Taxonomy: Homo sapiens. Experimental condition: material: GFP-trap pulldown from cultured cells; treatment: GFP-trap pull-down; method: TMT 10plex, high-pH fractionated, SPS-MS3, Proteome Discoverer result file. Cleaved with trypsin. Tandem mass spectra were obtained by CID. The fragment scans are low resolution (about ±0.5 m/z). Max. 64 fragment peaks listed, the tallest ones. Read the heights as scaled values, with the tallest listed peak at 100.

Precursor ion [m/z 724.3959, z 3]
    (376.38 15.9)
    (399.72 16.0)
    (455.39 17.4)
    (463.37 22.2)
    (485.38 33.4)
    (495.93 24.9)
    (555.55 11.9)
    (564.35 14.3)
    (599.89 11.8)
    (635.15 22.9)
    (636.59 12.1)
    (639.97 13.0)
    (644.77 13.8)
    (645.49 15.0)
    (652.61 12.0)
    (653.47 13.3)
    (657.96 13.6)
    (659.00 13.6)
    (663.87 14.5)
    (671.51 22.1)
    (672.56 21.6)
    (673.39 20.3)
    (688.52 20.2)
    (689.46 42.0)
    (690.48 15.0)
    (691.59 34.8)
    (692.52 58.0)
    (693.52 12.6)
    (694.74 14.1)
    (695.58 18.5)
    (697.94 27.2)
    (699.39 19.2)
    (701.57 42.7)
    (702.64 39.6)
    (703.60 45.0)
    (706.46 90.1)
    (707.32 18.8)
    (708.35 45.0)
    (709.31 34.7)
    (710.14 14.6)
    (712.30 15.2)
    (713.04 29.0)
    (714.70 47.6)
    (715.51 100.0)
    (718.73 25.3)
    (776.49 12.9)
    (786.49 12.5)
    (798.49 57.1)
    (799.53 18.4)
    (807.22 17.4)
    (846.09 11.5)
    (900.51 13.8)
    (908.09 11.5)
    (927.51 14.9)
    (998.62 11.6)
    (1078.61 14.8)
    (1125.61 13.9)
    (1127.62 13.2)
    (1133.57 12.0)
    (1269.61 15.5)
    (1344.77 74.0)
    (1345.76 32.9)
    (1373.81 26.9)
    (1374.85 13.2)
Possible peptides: {"[+229.1629]-SLENLNSGTVEPTHSK[+229.1629]": "99%"}
Theoretical neutral mass: 2170.1636 Da; Share of listed intensity explained: 22%; Bond coverage: 7 of 15; Protein: Bifunctional 3'-5' exonuclease/ATP-dependent helicase WRN (WRN, Q14191); Residues: 478-493; Species: Homo sapiens; Residues the ladder does not order: S1-E3, N4-N6, S7-V10, T13-H14
Labelled peaks: 376.38 is y1 | 463.37 is y2 | 555.55 is y8-H2O(2+) | 564.35 is y8(2+) or b9-H2O(2+) | 636.59 is y10(2+) | 701.57 is y4 | 718.73 is precursor-H2O(3+) | 786.49 is b5 or b13(2+) | 798.49 is y5 | 799.53 is y5+i | 807.22 is y13(2+) | 846.09 is b14-H2O(2+) | 900.51 is b6 | 927.51 is y6 | 1127.62 is y8 or b9-H2O | 1373.81 is b11 | 1374.85 is b11+i